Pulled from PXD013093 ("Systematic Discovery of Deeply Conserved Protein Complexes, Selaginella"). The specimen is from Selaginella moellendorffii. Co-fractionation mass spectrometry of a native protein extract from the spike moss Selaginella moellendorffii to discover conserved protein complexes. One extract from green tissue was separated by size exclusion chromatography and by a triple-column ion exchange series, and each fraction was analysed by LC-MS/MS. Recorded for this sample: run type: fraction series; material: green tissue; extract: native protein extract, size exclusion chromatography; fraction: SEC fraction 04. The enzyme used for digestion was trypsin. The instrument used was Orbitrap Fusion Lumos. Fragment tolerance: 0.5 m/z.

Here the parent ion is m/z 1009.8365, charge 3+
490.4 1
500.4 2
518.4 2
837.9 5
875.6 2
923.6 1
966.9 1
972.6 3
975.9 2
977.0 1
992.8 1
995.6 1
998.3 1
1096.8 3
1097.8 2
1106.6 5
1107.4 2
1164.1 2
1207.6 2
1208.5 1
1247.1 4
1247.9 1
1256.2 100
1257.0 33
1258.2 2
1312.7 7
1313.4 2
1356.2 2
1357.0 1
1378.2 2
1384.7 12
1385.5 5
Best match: LFGSLPSDGTTAADLVEKEPAFFTGSDVR (90%)
Modified residues: none
Molecular formula: C135H207N33O46
Monoisotopic mass: 3026.4873 Da
Share of listed intensity explained: 10%
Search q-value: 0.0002
Ion assignments:
972.6 y28³⁺
1096.8 y10
1097.8 y10+i
1384.7 y27²⁺